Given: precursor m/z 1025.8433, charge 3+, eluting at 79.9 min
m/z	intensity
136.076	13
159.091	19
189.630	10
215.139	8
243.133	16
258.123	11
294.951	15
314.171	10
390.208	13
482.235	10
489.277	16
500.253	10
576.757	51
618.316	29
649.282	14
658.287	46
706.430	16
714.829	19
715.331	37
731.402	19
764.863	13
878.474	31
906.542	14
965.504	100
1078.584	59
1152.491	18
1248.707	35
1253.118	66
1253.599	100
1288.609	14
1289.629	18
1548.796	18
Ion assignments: y3 +NTR = 390.208; y4 +V = 489.277; y5 +E = 618.316; y6 +L = 731.402; y7 +F = 878.474; y8 +S = 965.504; y9 +I = 1078.584; y14 = 1548.796; b11 = 1152.491; b11^2+ = 576.757; b12^2+ +Y = 658.287; b13^2+ +L = 714.829; b12-H2O^2+ = 649.282; int(LE-CO) = 215.139; int(LE) = 243.133; imm. Y = 136.076
Sequences that fit:
1. EAHYHGAGTVEYLVGQDGLISFLEVNTR | 0.90
Modifications: none
Chemical formula: C137H207N37O44
Calculated mass: 3074.5098 Da
Mass error: -0.5 ppm
Bonds covered: 11 of 27
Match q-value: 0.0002
Species: Mycobacterium tuberculosis

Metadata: Source species: Mycobacterium tuberculosis TBR27. Recorded for this sample: material: inner membrane domain fraction; medium: Middlebrook 7H9 with OADC. The digest was prepared with trypsin. Data acquired on Q Exactive.